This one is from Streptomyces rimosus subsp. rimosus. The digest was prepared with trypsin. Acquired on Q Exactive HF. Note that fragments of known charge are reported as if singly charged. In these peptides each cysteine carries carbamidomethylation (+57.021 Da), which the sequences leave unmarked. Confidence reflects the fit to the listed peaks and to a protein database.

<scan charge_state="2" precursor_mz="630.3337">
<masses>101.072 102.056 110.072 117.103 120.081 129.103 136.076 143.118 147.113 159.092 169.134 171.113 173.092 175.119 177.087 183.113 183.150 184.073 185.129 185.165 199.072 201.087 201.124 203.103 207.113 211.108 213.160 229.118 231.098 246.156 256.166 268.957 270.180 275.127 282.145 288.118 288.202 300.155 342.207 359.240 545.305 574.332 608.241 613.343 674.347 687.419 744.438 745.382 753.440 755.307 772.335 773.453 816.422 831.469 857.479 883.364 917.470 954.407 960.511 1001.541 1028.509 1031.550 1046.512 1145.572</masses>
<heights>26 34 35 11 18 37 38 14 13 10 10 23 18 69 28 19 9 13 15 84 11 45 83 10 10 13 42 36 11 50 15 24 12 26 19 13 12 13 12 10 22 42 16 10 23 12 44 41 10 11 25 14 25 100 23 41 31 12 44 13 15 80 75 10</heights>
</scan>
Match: EVAESGLSQALR
Confidence in the match: 0.99
Molecular formula: C52H90N16O20
Mass error: +0.9 ppm
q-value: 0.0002
Protein: LemA family protein (SRIMR7_34195, A0ABY3ZAR6)
Location: 83-94
Species: Streptomyces rimosus
Identified fragments: 101.072 [Q immonium]; 102.056 [a1]; 175.119 [y1]; 201.124 [a2]; 211.108 [b2-H2O]; 229.118 [b2]; 282.145 [b3-H2O]; 288.118 [AES internal]; 288.202 [y2]; 300.155 [b3]; 359.240 [y3]; 574.332 [y5]; 687.419 [y6]; 744.438 [y7]; 831.469 [y8]; 960.511 [y9]; 1031.550 [y10]